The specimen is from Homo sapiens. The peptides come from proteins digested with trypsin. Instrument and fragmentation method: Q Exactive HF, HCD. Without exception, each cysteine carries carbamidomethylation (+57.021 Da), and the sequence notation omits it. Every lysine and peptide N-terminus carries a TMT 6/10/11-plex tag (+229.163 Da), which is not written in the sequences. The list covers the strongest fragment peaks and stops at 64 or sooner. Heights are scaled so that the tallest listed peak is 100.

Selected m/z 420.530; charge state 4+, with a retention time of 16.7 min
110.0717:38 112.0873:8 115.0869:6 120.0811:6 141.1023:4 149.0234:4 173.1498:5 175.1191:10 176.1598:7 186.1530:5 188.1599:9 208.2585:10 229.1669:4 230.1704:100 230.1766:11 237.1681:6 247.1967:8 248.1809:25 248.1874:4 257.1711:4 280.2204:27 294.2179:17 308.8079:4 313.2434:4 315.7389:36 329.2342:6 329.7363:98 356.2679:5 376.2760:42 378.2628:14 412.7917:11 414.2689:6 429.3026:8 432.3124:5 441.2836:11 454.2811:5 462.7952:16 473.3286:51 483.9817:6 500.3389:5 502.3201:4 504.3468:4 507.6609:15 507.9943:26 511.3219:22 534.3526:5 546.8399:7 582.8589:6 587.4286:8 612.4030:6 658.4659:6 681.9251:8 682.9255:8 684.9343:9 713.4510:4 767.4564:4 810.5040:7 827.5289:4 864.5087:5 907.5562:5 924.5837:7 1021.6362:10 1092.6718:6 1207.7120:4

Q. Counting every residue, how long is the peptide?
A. Residues: 9.

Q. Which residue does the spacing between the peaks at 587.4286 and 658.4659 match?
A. The gap equals 71.0373 and corresponds to alanine (A), which has a residue mass of 71.0371.

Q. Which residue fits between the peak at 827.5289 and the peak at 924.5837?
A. The difference is 97.0548, which corresponds to proline (P), residue mass 97.0528.

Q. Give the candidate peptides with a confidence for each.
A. KAPPPTRPK
Assignment confidence: near certain

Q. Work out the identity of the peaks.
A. 230.1704: cleaved tag, 329.7363: b2++, 473.3286: y2, 376.2760: y1, 511.3219: y7++, 294.2179: b1++, 462.7952: y6++, 378.2628: b3++, 1021.6362: y7, 112.0873: R-NH3 immonium, 587.4286: b1, 810.5040: y5-NH3, 924.5837: y6, 546.8399: y8++, 237.1681: y2++, 658.4659: b2, 1092.6718: y8, 612.4030: y3-NH3, 414.2689: y5++, 454.2811: y6-NH3++, 907.5562: y6-NH3, 502.3201: y7-H2O++, 827.5289: y5, 713.4510: y4-NH3